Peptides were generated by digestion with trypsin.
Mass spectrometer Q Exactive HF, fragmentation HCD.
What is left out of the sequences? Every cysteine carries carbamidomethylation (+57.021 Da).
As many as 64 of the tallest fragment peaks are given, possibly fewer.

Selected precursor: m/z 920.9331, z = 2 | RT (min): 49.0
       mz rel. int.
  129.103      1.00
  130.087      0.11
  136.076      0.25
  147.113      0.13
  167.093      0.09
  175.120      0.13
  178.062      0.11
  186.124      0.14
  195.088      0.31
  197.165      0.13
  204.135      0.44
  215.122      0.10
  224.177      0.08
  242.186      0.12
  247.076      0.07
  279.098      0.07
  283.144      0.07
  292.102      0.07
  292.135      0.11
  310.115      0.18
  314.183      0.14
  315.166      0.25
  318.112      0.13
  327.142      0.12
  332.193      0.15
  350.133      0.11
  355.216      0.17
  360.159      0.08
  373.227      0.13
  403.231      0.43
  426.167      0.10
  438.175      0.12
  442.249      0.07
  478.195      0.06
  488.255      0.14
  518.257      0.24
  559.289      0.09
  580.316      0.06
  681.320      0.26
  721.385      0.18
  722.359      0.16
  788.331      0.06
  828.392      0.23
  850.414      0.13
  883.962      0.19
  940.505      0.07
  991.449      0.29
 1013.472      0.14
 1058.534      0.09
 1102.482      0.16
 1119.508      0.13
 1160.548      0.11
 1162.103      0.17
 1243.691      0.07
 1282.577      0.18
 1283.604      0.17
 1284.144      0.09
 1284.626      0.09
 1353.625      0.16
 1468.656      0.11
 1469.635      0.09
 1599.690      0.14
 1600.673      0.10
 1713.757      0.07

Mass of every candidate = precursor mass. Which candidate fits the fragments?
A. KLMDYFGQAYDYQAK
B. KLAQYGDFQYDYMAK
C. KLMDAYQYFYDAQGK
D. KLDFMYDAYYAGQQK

Answer: C, KLMDAYQYFYDAQGK. Matched b and y ions per candidate: 7 for A, 3 for B, 21 for C and 4 for D.

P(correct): 99%
Fragment ions: y1 = 147.113, y2 = 204.135, y3 = 332.193, y4 = 403.231, y5 = 518.257, y6 = 681.320, y7 = 828.392, y8 = 991.449, y9 = 1119.508, y10 = 1282.577, y11 = 1353.625, y12 = 1468.656, y13 = 1599.690, b2 = 242.186, b3 = 373.227, b4 = 488.255, b5 = 559.289, b6 = 722.359, b7 = 850.414, b8 = 1013.472, b9 = 1160.548, y1-H2O = 129.103, y1-NH3 = 130.087, y2-H2O = 186.124, y3-H2O = 314.183, y3-NH3 = 315.166, y9-NH3 = 1102.482, b2-H2O = 224.177, b3-H2O = 355.216, MD internal = 247.076, YD internal = 279.098, MDA internal = 318.112, DAY internal = 350.133, LMD internal = 360.159, FYD internal = 426.167, DAYQ internal = 478.195, immonium Y = 136.076